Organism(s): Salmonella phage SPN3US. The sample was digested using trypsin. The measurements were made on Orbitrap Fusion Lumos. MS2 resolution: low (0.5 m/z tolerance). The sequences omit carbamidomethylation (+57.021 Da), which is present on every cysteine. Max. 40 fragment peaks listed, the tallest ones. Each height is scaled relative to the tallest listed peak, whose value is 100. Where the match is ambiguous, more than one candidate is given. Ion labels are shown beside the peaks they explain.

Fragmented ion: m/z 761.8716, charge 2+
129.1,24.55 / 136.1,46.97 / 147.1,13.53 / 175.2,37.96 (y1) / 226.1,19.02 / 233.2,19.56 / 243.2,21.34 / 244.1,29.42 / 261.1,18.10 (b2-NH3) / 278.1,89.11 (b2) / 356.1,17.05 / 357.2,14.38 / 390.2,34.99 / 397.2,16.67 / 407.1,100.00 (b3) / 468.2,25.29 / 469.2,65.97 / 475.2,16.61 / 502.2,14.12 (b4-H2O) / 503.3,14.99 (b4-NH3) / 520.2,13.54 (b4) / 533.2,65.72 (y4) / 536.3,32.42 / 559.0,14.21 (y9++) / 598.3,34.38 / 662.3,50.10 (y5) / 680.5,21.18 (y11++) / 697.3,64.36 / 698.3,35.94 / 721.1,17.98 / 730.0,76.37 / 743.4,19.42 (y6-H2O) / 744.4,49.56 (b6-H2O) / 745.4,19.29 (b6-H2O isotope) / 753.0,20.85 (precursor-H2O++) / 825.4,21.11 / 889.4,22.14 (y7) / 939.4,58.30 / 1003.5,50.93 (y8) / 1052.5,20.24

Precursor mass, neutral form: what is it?
1521.729 Da, calculated as (m/z − 1.00728) × 2.

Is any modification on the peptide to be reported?
Yes. Modification entry: oxidation on M10.

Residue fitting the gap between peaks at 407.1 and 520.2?
With a residue mass of 113.1, leucine or isoleucine (L/I) matches the gap of 113.1.

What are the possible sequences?
YNEINKVEPM[Oxidation]NR
Match confidence: almost certain, 99%
Alternatives: none found

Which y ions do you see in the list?
y1, y4, y5, y7, y8, y9 and y11.

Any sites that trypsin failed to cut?
1 in total, after K6.